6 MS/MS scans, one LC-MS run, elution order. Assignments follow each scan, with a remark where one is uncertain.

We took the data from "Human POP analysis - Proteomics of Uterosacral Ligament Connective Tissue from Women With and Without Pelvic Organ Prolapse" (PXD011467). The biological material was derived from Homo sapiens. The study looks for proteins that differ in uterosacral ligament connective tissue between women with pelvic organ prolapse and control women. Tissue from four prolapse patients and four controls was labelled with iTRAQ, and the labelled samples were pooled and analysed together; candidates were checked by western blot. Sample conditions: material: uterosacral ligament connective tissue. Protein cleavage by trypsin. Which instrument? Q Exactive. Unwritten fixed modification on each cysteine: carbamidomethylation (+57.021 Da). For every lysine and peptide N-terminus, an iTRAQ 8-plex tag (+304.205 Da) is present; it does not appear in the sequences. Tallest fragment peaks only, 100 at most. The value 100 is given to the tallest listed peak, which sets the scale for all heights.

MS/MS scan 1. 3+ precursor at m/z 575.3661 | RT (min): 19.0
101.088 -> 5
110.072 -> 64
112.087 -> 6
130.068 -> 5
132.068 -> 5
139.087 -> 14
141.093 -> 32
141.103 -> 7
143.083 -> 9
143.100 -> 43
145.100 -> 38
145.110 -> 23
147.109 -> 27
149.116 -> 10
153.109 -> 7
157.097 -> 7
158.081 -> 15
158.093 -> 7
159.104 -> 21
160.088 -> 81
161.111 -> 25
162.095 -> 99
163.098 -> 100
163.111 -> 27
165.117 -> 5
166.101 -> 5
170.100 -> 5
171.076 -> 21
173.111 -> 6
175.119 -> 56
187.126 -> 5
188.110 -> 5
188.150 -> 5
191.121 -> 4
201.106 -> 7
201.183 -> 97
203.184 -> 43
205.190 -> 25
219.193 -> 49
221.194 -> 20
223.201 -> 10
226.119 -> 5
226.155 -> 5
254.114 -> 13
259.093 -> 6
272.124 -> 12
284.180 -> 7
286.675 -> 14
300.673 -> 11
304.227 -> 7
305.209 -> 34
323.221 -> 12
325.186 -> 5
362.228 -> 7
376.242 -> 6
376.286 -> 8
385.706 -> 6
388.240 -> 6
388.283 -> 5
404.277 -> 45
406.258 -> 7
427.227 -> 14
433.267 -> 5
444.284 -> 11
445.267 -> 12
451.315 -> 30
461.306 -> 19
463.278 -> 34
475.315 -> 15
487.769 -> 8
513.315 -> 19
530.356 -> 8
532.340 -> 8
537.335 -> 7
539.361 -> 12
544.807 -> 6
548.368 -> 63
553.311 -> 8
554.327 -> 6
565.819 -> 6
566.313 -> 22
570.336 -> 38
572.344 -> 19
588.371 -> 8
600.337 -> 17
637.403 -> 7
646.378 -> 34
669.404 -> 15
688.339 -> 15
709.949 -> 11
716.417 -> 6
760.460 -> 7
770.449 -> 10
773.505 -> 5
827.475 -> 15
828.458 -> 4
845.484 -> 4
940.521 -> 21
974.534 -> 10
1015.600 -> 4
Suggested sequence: VAGNPKPK picked at isotope +1 [likely, 75%]
Measured neutral mass: 1723.076 Da (M+1 peak)
Annotated peaks: 451.32 -> y1, 548.37 -> y2, 539.36 -> y4^2+, 404.28 -> b1, 475.32 -> b2, 532.34 -> b3, 646.38 -> b4, 588.37 -> b6^2+, 530.36 -> y2-H2O, 376.29 -> a1, 305.21 -> whole tag

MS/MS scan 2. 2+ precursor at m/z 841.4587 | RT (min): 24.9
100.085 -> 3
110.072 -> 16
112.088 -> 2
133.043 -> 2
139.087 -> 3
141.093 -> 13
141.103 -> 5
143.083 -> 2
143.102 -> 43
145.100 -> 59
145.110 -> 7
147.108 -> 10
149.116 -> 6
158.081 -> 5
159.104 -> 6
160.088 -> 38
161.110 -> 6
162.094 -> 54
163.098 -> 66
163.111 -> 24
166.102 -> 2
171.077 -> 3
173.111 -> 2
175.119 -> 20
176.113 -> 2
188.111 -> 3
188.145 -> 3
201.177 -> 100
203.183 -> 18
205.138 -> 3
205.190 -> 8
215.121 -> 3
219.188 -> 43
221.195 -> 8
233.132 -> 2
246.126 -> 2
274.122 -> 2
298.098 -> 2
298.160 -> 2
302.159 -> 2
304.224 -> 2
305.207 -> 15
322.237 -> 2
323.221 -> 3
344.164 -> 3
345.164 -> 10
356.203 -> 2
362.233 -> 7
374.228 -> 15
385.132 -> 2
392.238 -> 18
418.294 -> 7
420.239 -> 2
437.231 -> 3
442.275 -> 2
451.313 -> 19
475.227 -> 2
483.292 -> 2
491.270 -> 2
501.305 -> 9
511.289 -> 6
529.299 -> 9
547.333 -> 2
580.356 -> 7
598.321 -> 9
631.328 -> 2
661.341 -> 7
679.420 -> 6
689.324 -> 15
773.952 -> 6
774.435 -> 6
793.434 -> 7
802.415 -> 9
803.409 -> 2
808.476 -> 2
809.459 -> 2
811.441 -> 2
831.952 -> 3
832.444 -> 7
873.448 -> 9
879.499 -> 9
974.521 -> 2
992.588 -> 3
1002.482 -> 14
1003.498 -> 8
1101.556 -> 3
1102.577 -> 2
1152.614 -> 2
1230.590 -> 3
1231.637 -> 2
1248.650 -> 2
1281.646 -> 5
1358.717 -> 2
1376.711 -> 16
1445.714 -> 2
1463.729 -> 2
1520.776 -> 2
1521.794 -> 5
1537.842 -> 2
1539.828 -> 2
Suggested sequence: SHCIAEVEK picked at isotope +1 [confident, 99%]
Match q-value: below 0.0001; Measured neutral mass: 1680.903 Da (M+1 peak)
Annotated peaks: 451.31 -> y1, 580.36 -> y2, 679.42 -> y3, 808.48 -> y4, 879.50 -> y5, 992.59 -> y6, 1152.61 -> y7, 392.24 -> b1, 529.30 -> b2, 689.32 -> b3, 802.42 -> b4, 873.45 -> b5, 437.23 -> b5^2+, 1002.48 -> b6, 1101.56 -> b7, 1230.59 -> b8, 511.29 -> b2-H2O, 501.31 -> a2, 661.34 -> a3, 831.95 -> prec-H2O^2+, 832.44 -> prec-NH3^2+, 110.07 -> immonium H, 133.04 -> immonium C(cam)

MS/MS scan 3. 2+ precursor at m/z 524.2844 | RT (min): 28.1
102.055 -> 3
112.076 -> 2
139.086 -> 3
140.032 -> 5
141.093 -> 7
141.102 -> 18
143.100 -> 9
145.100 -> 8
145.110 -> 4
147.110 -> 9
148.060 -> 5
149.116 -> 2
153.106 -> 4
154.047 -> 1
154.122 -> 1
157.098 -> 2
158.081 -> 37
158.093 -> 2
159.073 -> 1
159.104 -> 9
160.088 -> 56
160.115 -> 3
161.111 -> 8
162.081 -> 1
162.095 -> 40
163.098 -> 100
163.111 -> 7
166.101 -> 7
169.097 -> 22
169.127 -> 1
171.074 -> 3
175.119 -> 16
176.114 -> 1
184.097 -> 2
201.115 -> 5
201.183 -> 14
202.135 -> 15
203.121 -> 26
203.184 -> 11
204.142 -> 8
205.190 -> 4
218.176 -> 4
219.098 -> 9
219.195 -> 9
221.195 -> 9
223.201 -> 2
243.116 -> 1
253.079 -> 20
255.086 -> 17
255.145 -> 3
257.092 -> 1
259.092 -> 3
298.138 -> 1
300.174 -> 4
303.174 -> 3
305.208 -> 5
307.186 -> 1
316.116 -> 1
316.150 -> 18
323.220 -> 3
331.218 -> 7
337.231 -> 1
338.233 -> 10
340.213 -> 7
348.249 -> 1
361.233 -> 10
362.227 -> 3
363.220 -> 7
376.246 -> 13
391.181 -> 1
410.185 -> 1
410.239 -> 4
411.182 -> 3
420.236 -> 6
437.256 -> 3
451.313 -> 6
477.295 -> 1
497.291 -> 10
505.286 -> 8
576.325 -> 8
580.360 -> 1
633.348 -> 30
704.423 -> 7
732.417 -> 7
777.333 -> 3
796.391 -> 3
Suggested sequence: AEAGVPAE [probable, 85%]
Error: -0.8 ppm; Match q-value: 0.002; Measured neutral mass: 1046.554 Da
Annotated peaks: 148.06 -> y1, 219.10 -> y2, 316.15 -> y3, 376.25 -> b1, 505.29 -> b2, 576.33 -> b3, 633.35 -> b4, 732.42 -> b5, 298.14 -> y3-H2O, 348.25 -> a1, 477.30 -> a2, 704.42 -> a5, 102.06 -> immonium E

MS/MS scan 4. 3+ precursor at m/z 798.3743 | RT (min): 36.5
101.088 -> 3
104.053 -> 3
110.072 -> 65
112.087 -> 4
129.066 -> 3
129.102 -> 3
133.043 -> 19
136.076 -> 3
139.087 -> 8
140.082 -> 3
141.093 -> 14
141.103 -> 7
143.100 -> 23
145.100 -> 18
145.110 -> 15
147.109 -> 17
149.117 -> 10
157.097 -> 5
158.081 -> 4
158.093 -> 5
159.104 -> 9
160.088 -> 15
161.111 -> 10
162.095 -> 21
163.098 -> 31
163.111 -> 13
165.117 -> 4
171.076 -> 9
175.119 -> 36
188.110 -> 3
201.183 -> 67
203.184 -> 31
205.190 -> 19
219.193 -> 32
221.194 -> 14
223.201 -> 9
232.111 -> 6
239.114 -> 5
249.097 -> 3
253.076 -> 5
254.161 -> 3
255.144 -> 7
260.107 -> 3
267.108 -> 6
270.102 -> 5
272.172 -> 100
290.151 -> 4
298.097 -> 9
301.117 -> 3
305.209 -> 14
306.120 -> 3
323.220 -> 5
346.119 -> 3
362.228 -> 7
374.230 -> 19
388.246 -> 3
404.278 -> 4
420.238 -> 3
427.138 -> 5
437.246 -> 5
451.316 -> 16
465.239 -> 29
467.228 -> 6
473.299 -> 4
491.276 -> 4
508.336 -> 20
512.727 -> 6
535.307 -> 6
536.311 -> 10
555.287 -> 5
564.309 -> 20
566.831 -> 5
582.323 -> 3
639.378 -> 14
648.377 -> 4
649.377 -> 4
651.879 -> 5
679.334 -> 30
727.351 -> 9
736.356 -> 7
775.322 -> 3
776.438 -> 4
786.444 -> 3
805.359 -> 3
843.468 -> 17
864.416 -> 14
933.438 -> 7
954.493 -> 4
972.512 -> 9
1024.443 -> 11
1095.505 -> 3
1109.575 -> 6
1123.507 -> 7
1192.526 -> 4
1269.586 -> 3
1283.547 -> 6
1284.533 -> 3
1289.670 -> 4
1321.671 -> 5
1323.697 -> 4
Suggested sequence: CVN(+0.98)GQCVCHEGFMGK picked at isotope +1 [probable, 90%]
Measured neutral mass: 2392.101 Da (M+1 peak)
Annotated peaks: 451.32 -> y1, 508.34 -> y2, 639.38 -> y3, 786.44 -> y4, 843.47 -> y5, 972.51 -> y6, 1109.58 -> y7, 555.29 -> y7^2+, 1269.59 -> y8, 465.24 -> b1, 564.31 -> b2, 679.33 -> b3, 736.36 -> b4, 864.42 -> b5, 1024.44 -> b6, 1123.51 -> b7, 1283.55 -> b8, 775.32 -> b10^2+, 954.49 -> y6-H2O, 437.25 -> a1, 536.31 -> a2, 427.14 -> CHE internal, 104.05 -> immonium M, 110.07 -> immonium H, 133.04 -> immonium C(cam), 305.21 -> whole tag

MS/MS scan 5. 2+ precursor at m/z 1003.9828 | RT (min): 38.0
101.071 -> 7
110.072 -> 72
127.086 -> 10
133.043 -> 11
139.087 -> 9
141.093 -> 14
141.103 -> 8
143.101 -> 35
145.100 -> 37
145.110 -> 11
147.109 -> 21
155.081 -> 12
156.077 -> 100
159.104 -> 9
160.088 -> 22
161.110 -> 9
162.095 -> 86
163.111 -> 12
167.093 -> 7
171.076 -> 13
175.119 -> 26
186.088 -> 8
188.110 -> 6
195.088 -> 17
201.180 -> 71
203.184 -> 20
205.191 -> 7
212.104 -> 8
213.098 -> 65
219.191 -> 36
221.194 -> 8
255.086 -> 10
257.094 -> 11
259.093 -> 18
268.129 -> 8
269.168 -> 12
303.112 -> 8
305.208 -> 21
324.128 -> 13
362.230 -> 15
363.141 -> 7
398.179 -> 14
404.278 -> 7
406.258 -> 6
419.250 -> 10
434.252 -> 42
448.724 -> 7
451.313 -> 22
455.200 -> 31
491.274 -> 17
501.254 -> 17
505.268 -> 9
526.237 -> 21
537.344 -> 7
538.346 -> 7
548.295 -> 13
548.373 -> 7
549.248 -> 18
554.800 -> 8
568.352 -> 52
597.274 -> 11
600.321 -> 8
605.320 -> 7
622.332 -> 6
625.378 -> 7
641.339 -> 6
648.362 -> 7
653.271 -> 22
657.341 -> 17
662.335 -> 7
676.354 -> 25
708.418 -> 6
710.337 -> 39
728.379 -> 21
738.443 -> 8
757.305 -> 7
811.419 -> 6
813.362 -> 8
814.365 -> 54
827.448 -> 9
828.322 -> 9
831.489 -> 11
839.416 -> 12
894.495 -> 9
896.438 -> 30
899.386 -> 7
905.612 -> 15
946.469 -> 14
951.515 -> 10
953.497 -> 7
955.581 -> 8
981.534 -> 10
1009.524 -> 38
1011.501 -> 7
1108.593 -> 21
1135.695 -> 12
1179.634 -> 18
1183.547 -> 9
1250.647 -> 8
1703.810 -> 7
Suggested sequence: EGGQYGLVAACAAGGQGH [confident, 99%]
Error: -3.6 ppm; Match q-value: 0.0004; Measured neutral mass: 2005.951 Da
Annotated peaks: 156.08 -> y1, 213.10 -> y2, 398.18 -> y4, 455.20 -> y5, 526.24 -> y6, 597.27 -> y7, 757.31 -> y8, 899.39 -> y10, 434.25 -> b1, 491.27 -> b2, 548.30 -> b3, 676.35 -> b4, 839.42 -> b5, 896.44 -> b6, 1009.52 -> b7, 1108.59 -> b8, 1179.63 -> b9, 1250.65 -> b10, 195.09 -> y2-H2O, 324.13 -> y3-NH3, 406.26 -> a1, 648.36 -> a4, 811.42 -> a5, 981.53 -> a7, 186.09 -> AGG internal, 303.11 -> AAC internal, 101.07 -> immonium Q, 110.07 -> immonium H, 133.04 -> immonium C(cam)

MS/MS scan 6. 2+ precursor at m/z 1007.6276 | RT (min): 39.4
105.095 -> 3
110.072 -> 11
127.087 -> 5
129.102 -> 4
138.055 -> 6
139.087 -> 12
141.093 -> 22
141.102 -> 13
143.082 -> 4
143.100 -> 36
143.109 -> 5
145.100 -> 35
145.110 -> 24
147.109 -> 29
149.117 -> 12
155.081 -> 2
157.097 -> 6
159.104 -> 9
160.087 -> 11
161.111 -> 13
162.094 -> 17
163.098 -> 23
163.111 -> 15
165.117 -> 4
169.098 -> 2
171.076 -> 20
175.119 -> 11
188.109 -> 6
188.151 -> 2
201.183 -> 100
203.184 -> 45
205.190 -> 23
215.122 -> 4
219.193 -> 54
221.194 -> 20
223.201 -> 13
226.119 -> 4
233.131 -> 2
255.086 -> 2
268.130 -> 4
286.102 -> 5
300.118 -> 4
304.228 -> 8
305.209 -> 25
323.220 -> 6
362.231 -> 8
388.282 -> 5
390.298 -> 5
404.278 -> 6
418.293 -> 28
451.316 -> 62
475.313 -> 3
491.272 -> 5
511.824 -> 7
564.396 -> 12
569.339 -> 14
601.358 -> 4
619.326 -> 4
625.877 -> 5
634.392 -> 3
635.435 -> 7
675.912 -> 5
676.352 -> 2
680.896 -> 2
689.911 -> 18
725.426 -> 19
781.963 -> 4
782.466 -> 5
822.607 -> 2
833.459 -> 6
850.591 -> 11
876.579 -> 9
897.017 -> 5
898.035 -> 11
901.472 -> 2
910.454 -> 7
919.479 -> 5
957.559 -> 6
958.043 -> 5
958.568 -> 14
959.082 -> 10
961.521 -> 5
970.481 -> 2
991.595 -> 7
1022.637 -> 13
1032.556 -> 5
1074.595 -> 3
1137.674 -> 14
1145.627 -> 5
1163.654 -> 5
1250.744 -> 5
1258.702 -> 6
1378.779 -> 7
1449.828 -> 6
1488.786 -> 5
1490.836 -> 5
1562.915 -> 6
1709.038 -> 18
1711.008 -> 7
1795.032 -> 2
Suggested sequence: LKGDDLQAIK picked at isotope +1 [confident, 99%]
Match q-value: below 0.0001; Measured neutral mass: 2013.241 Da (M+1 peak)
Annotated peaks: 451.32 -> y1, 564.40 -> y2, 635.44 -> y3, 876.58 -> y5, 991.60 -> y6, 1163.65 -> y8, 418.29 -> b1, 850.59 -> b2, 1022.64 -> b4, 1137.67 -> b5, 569.34 -> b5^2+, 1250.74 -> b6, 625.88 -> b6^2+, 1378.78 -> b7, 689.91 -> b7^2+, 1449.83 -> b8, 725.43 -> b8^2+, 1562.92 -> b9, 781.96 -> b9^2+, 1145.63 -> y8-H2O, 680.90 -> b7-H2O^2+, 390.30 -> a1, 822.61 -> a2, 305.21 -> whole tag, 782.47 -> b9^2+ isotope